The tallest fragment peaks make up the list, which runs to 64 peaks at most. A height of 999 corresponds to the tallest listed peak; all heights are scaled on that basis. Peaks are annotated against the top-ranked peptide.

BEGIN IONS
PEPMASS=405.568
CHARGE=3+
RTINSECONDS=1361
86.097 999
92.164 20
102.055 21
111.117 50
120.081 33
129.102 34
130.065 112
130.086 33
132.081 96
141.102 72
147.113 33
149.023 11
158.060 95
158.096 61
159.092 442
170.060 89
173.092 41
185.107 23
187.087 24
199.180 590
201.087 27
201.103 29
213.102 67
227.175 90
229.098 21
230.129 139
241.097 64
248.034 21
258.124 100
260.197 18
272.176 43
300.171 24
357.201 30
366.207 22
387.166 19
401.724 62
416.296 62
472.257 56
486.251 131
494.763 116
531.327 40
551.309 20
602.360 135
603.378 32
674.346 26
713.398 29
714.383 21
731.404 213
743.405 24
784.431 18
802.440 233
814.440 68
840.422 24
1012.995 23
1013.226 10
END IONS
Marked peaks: y(1) +K 147.113, y(2) +L 260.197, y(3) +R 416.296, y(4) +D 531.327, y(5) +A 602.360, y(6) +E 731.404, y(6)^2+ 366.207, y(7) +A 802.440, y(7)^2+ 401.724, y(8)^2+ +W 494.763, y(9)^2+ +I 551.309, b(2) +LI 227.175, y(1)-H2O 129.102, y(1)-NH3 130.086, y(6)-H2O 713.398, y(6)-NH3 714.383, y(6)-H2O^2+ 357.201, y(7)-H2O 784.431, y(8)-NH3^2+ 486.251, a(2) 199.180, internal AE-CO 173.092, internal AE 201.087, internal WA-CO 230.129, internal WA 258.124, internal IW-CO 272.176, internal IW 300.171, internal WAE 387.166, L/I immonium 86.097, E immonium 102.055, W immonium 159.092
Putative IDs:
- LIWAEADRLK (confident, 99%)
Mods: none; From protein: Peptidase, M16 family (CCNA_03699, A0A0H3CC94); Position in protein: 141-150; Species: Caulobacter vibrioides; Measured neutral mass: 1213.682 Da

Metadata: The sample under study is from Caulobacter vibrioides NA1000. Proteolytic enzyme: trypsin. Data were collected with HCD fragmentation on Q Exactive.